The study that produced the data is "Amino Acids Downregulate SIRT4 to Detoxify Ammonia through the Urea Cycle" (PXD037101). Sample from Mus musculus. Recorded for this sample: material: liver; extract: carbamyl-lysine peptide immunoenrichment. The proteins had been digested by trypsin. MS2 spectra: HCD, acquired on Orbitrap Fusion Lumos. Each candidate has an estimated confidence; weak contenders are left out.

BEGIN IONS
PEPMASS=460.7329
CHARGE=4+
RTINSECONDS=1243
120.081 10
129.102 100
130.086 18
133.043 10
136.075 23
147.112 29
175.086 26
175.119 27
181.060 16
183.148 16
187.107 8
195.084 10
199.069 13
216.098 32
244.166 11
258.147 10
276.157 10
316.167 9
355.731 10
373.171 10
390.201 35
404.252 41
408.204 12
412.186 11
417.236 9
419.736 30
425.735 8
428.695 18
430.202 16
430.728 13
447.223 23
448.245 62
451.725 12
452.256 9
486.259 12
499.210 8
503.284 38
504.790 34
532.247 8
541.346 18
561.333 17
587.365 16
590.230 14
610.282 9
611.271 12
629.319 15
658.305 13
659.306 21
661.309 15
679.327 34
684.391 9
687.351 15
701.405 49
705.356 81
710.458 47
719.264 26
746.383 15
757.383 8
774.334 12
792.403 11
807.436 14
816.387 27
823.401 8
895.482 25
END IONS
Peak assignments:
175.119 → y1 +R
587.365 → y4 +K[Carbamidomethyl]NI
701.405 → y5 +N
419.736 → y6 2+ +H
895.482 → y7 +G
448.245 → y7 2+
504.790 → y8 2+ +L
561.333 → y9 2+ +L
590.230 → b5
719.264 → b6 +E
684.391 → y5-NH3
412.186 → b4-H2O
133.043 → imm(C(cam))
Rank 1: KGDEC[Carbamidomethyl]ELLGHNK[Carbamidomethyl]NIR
Chance of being right: 70%
Runners-up: something unlisted [30%]
Observed mass: 1838.902 Da